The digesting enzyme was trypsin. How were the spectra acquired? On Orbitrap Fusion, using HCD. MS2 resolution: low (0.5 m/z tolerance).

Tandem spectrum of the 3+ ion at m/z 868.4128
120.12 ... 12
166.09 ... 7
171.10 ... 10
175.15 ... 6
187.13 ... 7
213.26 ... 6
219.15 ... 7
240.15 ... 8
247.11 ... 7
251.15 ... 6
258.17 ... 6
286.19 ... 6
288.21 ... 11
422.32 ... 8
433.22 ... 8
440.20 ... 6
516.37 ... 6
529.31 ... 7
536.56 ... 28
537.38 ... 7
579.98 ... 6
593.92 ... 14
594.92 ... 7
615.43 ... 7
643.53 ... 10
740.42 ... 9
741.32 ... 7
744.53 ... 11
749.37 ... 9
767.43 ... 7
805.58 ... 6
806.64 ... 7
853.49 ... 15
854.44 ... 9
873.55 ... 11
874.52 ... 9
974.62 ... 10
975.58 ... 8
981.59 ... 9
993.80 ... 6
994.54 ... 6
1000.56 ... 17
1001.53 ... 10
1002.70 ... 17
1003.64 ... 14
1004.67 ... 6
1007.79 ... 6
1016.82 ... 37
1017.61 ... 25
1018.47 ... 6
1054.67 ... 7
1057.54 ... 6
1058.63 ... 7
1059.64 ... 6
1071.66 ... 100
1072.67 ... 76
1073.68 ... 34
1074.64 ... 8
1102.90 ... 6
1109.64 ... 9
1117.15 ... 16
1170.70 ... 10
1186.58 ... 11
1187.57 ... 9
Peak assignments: 175.15 y1 | 288.21 y2 | 516.37 y4 | 615.43 y5 | 744.53 y6 | 873.55 y7 | 974.62 y8 | 1071.66 y9 | 536.56 y9(2+) | 1170.70 y10 | 251.15 b2 | 740.42 b6 | 853.49 b7 | 1000.56 b8 | 1057.54 b9 | 529.31 b9(2+) | 1186.58 b10 | 593.92 b10(2+) | 643.53 b11(2+) | 994.54 b17(2+) | 120.12 imm F | 854.44 b7 isotope | 1001.53 b8 isotope | 1072.67 y9 isotope | 1187.57 b10 isotope
Candidate peptides: {"LHNMEDLFGEVM(+15.99)VPTEEVVEIR at M+1": 0.60, "LHN(+0.98)MEDLFGEVM(+15.99)VPTEEVVEIR": 0.20}
Observed mass: 2602.217 Da (M+1 peak)